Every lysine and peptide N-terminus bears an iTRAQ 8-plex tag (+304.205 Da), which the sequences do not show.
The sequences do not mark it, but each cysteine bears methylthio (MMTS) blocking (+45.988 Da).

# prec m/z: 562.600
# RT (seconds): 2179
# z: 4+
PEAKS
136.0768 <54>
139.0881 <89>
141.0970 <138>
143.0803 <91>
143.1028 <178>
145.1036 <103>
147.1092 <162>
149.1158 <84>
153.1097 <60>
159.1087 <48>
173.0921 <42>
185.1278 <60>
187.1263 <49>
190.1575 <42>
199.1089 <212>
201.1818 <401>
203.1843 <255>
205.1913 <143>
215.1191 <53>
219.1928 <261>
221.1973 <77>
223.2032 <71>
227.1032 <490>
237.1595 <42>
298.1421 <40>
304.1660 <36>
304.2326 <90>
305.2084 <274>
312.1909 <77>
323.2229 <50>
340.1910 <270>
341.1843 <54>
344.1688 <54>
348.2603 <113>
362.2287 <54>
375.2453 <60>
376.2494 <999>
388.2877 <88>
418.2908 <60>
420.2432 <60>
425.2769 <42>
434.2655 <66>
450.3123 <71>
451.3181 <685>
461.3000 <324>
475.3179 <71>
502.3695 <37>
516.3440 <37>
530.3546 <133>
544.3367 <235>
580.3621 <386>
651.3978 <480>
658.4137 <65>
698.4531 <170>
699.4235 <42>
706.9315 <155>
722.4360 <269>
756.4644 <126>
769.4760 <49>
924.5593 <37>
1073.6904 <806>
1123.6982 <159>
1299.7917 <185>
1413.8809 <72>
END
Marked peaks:
- 143.0803: int AA
- 185.1278: int IA
- 199.1089: int PE-CO
- 227.1032: int PE
- 348.2603: a1
- 376.2494: b1
- 451.3181: y1
- 516.3440: a3
- 544.3367: b3
- 580.3621: y2
- 651.3978: y3
- 698.4531: int PAPK
- 706.9315: b8++
- 722.4360: y4
- 1073.6904: b5
- 1299.7917: b7
Top candidate: APAPKPELIAAEK - 99%
Modifications: only the fixed ones
Formula: C82[13C]21H175N24[15N]3O27
Protein: CD2-associated protein (CD2AP, Q9Y5K6)
Residues: 347-359
Order not shown by the fragments: P2-A3, P4-K5, P6-E7

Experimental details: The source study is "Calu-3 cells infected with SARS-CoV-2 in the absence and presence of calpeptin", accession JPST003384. Sample organism: Homo sapiens. The sample: strain: Calu-3; material: cells. The protease used was trypsin. Instrument used: TripleTOF 5600.